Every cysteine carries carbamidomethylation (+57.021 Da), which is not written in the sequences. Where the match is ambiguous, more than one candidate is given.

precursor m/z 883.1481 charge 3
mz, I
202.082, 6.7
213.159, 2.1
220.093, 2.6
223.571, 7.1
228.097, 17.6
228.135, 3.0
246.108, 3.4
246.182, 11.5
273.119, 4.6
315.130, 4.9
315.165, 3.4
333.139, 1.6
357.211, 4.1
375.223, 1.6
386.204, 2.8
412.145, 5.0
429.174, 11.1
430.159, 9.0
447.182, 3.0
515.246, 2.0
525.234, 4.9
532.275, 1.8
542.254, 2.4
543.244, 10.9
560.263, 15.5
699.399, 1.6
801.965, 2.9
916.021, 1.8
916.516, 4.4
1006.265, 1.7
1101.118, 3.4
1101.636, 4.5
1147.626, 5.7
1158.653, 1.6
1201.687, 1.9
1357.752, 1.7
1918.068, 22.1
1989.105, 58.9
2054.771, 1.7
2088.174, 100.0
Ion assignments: {"y2": 246.182, "y3": 375.223, "y11": 1147.626, "y15(2+)": 801.965, "y17(2+)": 916.021, "y18": 1918.068, "y19": 1989.105, "y20": 2088.174, "y21(2+)": 1101.118, "b3": 246.108, "b4": 333.139, "b5": 447.182, "b6": 560.263, "y3-H2O": 357.211, "b3-H2O": 228.097, "b4-H2O": 315.130, "b5-H2O": 429.174, "b5-NH3": 430.159, "b6-H2O": 542.254, "b6-NH3": 543.244, "a6": 532.275, "internal SN": 202.082, "internal IV": 213.159, "internal NI": 228.135, "internal ASN": 273.119, "internal SNI": 315.165, "internal ASNI": 386.204}
Proposed peptide: SSASNIVASLDVTVRPAISSLGFEVK (confidence 0.90)
Modifications: none
Calculated mass: 2646.4228 Da
Mass error: -0.1 ppm
Bonds covered: 11 of 25
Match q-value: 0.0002
Source protein: Copper resistance protein CopC/CopD (NVIE_014310, A0A060HR63)
Observed mass: 2646.422 Da
Residues whose order the peaks leave open: S1-A3, L10-D11, V12-R15, P16-F23, V25-K26

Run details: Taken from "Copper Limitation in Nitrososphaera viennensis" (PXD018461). The sample is from Nitrososphaera viennensis EN76. The sample: strain: EN76; material: cells; treatment: copper limitation (TETA chelator); time: 13 days; extract: TRIzol protein extract. enzyme=trypsin. Instrument used: Q Exactive Plus. Fragment m/z values are singly charged equivalents where a charge could be assigned, and as recorded otherwise.